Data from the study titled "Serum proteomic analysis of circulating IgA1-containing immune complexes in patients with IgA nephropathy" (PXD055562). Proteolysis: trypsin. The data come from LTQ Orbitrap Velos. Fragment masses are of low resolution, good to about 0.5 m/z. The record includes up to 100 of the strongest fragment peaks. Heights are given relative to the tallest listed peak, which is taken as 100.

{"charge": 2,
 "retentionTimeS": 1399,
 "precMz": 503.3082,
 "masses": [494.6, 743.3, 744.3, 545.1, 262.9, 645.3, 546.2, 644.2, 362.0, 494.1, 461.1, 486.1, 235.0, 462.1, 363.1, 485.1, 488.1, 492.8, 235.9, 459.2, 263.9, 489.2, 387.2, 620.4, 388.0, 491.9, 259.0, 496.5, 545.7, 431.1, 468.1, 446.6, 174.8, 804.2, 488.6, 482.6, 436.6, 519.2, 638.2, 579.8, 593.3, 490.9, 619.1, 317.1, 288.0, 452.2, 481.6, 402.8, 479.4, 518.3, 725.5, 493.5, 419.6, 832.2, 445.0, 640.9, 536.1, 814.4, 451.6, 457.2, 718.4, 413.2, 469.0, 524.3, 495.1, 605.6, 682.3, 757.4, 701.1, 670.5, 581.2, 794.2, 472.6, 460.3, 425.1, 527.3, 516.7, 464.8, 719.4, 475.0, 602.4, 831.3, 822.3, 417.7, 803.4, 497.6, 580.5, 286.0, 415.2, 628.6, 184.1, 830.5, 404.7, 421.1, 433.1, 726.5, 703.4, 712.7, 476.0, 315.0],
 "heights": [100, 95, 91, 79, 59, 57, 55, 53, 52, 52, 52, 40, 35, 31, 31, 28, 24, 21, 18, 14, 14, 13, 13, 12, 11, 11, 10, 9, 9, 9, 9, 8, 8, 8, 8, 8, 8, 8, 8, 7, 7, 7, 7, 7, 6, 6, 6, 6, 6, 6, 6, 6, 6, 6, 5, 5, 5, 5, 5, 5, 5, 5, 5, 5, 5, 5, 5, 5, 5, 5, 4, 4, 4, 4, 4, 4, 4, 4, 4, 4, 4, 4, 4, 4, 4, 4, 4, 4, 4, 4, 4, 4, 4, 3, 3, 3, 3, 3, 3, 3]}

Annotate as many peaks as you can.
- y1, 174.8
- a2, 235.0
- b2, 262.9
- y2, 288.0
- b3, 362.0
- y3, 387.2
- b4, 461.1
- y4, 488.1
- precursor-H2O++, 494.1
- y5, 545.1
- y6, 644.2
- y7, 743.3
- b8, 831.3

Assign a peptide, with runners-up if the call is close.
* VYVVGTVLR (0.99)

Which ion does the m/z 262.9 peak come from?
m/z: 262.9 | Ion: b2 | Description: the first 2 residues (VY), charge 1+